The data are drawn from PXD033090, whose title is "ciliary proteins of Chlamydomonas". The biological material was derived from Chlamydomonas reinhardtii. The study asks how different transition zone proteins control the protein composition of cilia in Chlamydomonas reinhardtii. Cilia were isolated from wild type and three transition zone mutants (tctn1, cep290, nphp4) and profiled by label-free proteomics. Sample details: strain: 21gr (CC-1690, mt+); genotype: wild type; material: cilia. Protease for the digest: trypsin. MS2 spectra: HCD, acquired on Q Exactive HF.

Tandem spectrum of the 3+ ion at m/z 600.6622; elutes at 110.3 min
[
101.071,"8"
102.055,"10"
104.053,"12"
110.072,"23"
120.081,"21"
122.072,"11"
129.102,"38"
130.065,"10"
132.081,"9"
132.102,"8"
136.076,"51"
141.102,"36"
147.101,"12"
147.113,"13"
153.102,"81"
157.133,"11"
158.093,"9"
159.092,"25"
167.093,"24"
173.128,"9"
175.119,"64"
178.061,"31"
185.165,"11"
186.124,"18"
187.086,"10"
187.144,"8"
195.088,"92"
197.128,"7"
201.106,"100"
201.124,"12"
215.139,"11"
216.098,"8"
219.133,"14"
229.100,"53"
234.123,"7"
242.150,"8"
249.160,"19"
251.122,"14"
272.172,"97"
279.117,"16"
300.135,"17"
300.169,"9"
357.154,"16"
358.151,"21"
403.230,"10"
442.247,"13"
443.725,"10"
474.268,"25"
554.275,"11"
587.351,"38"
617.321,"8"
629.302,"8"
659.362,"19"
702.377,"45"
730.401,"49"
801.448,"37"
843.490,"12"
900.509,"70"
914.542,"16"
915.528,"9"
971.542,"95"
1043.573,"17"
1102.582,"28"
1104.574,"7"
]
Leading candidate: GHYTIGKEIVDLALDR
Confidence: near certain
Chemical formula: C80H130N22O25 | Theoretical neutral mass: 1798.9577 Da | Error: +3.9 ppm | Explained intensity: 31% | Backbone bonds with an ion: 11 of 15 | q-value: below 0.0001 | Stretches of unproven order: G1-H2, T4-G6, L14-D15
What each peak is: 175.119: y1, 403.230: y3, 474.268: y4, 587.351: y5, 702.377: y6, 801.448: y7, 1043.573: y9, 195.088: b2, 358.151: b3, 629.302: b6, 443.725: b8^2+, 158.093: y1-NH3, 554.275: b5-H2O, 167.093: a2, 102.055: imm. E, 110.072: imm. H, 136.076: imm. Y